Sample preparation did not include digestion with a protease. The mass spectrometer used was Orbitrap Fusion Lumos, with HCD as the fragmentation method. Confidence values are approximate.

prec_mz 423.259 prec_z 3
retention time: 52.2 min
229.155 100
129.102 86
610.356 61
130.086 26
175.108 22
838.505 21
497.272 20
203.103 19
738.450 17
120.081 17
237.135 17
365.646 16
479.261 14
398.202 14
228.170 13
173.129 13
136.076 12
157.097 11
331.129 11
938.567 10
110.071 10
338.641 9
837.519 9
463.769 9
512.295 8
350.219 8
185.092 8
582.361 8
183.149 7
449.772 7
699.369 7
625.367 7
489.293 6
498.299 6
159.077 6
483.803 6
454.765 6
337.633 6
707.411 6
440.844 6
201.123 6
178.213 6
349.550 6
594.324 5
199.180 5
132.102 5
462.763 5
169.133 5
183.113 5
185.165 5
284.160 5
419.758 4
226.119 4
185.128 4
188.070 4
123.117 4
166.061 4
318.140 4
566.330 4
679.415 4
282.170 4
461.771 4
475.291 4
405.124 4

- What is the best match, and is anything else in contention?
  - TTVKPGDKVIPL | 0.99

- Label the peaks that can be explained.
  132.10 = y1; 229.16 = y2; 838.51 = y8; 419.76 = y8(2+); 483.80 = y9(2+); 203.10 = b2; 699.37 = b7; 463.77 = b9(2+); 475.29 = y9-NH3(2+); 185.09 = b2-H2O; 284.16 = b3-H2O; 566.33 = b6-H2O; 454.77 = b9-H2O(2+); 175.11 = a2; 398.20 = internal KPGD; 497.27 = internal PGDKV; 610.36 = internal PGDKVI